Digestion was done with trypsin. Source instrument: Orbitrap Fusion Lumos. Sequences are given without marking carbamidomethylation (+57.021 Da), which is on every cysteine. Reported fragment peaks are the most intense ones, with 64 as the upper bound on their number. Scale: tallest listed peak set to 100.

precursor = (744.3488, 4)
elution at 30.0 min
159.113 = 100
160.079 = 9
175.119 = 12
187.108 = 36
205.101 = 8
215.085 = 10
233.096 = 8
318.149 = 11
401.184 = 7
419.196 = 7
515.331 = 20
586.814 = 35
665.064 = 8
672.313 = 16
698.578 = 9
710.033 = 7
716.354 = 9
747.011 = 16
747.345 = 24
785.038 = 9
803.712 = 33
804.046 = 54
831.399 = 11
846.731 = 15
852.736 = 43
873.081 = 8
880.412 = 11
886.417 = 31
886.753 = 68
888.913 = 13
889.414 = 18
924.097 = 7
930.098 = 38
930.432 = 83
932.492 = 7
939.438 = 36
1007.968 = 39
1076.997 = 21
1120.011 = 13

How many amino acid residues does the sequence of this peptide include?
The peptide has 27 residues.

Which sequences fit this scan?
{"SVMTFGISHHTDETGSDAWREDGLVAR": "secure, 99%"}

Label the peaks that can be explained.
| m/z | ion |
|---|---|
| 159.113 | a2 |
| 930.432 | y17-H2O²⁺ |
| 886.753 | y24³⁺ iso1 |
| 804.046 | y22³⁺ iso1 |
| 852.736 | y23³⁺ |
| 1007.968 | y18²⁺ |
| 930.098 | y25³⁺ |
| 187.108 | b2 |
| 939.438 | y17²⁺ |
| 586.814 | y10²⁺ |
| 803.712 | y22³⁺ |
| 886.417 | y24³⁺ |
| 747.345 | y20³⁺ iso1 |
| 515.331 | y5 |
| 889.414 | y16²⁺ iso1 |
| 672.313 | y18³⁺ |
| 747.011 | y20³⁺ |
| 888.913 | y16²⁺ |
| 1120.011 | y20²⁺ |
| 175.119 | y1 |
| 831.399 | y15²⁺ |
| 318.149 | b3 |
| 215.085 | internal-MT-H2O |
| 716.354 | y13²⁺ |
| 205.101 | internal-MT-CO |
| 665.064 | y24⁴⁺ |
| 233.096 | internal-MT |
| 401.184 | b4-H2O |
| 419.196 | b4 |